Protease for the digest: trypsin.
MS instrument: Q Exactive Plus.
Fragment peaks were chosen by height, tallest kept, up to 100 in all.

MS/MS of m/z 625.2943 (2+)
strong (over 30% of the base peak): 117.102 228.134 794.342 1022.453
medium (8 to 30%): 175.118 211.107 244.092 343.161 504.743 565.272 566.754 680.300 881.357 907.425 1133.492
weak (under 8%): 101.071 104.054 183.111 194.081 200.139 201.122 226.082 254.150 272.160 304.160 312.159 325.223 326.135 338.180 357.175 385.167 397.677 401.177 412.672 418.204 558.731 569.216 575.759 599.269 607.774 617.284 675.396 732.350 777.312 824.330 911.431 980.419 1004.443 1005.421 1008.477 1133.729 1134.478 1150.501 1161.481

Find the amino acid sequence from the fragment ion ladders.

The precursor has m/z 625.2943 and charge 2+, which gives a neutral mass of 1248.574 Da.

y fragments, read from the C-terminus, starting with one water and one proton (19.018):
y1 175.118: +156.100 = R
y2 304.160: +129.042 = E
y3 418.204: +114.044 = N
y4 565.272: +147.068 = F
y5 680.300: +115.028 = D
y6 794.342: +114.042 = N
y7 907.425: +113.083 = L/I
y8 1022.453: +115.028 = D
y9 1150.501: +128.048 = Q
The whole peptide (MH+) lies 99.08 above the last y ion, matching V

In the b series, reading runs from the N-terminus and begins at a proton (1.007):
b2 228.134: +227.127 = a gap that could be A + R, or L/I + N, or Q + V
b3 343.161: +115.027 = D

For the matched peptide, VQDLNDFNER, the calculated mass is 1248.573 Da. The steps do not tell L from I, so the letters chosen there are not shown by the ladders.

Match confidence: almost certain
Peak assignments:
imm(Q)	101.071
y1	175.118
a2	200.139
b2-NH3	211.107
b2	228.134
int. QD	244.092
y2	304.160
b3-NH3	326.135
b3	343.161
int. QDL	357.175
y6^2	397.677
y3-NH3	401.177
y3	418.204
y4	565.272
y9-H2O^2	566.754
y9^2	575.759
y5	680.300
y6-NH3	777.312
y6	794.342
y7	907.425
y8-H2O	1004.443
y8-NH3	1005.421
y8	1022.453
y9-NH3	1133.492
y9	1150.501